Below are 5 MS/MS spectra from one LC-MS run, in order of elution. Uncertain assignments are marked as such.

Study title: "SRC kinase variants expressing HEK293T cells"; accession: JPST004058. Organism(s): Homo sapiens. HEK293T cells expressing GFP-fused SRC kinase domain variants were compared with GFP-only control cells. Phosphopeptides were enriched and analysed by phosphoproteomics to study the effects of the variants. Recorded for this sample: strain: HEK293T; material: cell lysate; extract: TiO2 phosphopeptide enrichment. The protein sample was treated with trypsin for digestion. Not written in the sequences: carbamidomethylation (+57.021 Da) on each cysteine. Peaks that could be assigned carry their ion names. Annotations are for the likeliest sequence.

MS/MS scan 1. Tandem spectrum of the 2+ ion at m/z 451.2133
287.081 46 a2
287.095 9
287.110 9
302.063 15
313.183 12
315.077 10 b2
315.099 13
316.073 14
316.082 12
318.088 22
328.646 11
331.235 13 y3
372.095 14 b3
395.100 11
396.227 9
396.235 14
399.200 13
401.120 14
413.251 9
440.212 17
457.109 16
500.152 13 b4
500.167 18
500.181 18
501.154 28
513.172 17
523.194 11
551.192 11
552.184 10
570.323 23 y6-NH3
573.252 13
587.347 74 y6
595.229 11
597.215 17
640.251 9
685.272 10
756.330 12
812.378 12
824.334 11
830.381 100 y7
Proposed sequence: AY(ph)GQALAK (0.99)
Matched intensity: 41%
Bond coverage: 5 of 7
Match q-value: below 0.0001
Species: Homo sapiens
Precursor neutral mass: 900.412 Da
Order not shown by the fragments: L6-K8

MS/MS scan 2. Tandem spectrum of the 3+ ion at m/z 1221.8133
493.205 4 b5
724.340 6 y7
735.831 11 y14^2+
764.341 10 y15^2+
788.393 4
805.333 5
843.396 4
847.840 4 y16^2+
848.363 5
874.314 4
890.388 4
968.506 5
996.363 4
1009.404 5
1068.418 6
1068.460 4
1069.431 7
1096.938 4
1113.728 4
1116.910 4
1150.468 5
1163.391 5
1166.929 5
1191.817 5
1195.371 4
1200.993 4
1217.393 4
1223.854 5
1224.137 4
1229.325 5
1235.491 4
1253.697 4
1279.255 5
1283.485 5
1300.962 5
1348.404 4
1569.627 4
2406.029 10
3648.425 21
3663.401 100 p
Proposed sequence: QGGYSQSNYNS(ph)PGSGQNYS(ph)GPPSSYQSSQGGYGR (0.15); QGGYSQSNY(ph)NSPGSGQNYS(ph)GPPSSYQSSQGGYGR (0.05); QGGYSQS(ph)NYNSPGSGQNYS(ph)GPPSSYQSSQGGYGR (0.05); QGGYSQSNY(ph)NSPGSGQNY(ph)SGPPSSYQSSQGGYGR (0.05); something else (0.70)
Positional isomers that this scan does not fully resolve.
Precursor neutral mass: 3662.418 Da

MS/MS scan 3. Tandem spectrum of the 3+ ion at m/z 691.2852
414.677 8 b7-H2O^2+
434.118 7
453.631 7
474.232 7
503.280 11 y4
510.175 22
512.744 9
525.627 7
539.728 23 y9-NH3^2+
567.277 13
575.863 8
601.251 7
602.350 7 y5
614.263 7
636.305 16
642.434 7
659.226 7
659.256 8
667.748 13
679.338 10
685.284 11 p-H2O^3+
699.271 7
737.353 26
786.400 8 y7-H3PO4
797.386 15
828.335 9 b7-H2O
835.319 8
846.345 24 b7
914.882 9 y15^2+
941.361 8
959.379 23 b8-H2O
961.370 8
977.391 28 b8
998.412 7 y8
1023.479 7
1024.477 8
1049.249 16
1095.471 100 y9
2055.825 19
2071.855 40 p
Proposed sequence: ENDKTEEMPNDS(ph)VLENK (0.90)
Matched intensity: 53%
Bond coverage: 6 of 16
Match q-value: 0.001
Species: Homo sapiens
Precursor neutral mass: 2070.834 Da
Order not shown by the fragments: E1-N2, D3-E7, N10-S12, L14-K17

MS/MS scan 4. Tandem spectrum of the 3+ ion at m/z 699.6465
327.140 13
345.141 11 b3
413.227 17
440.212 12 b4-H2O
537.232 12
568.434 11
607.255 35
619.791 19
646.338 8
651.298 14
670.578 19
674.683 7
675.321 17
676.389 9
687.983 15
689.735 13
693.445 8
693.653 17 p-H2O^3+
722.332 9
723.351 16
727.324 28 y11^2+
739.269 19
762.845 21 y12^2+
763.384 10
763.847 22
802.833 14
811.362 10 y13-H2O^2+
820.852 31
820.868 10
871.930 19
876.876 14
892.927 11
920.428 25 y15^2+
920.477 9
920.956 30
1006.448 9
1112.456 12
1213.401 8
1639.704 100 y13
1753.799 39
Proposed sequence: EQSLDALQTHY(ph)DELQAR (0.90)
Matched intensity: 31%
Bond coverage: 5 of 16
Species: Homo sapiens
Precursor neutral mass: 2095.918 Da
Order not shown by the fragments: E1-Q2, L7-R17

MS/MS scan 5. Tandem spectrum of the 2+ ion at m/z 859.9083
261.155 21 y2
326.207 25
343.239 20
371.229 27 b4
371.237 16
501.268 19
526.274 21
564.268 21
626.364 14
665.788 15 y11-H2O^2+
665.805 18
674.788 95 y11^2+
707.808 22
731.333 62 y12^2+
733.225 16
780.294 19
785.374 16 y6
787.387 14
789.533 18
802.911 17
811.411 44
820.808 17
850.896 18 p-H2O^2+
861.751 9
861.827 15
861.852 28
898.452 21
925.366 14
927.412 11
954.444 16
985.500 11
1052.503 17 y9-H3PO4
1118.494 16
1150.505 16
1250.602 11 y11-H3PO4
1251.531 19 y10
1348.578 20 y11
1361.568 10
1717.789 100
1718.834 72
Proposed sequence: SGIIPTS(ph)PTPYTYNK (0.55); SGIIPTSPT(ph)PYTYNK (0.30); something else (0.15)
Positional isomers that this scan does not fully resolve.
Species: Homo sapiens
Precursor neutral mass: 1717.802 Da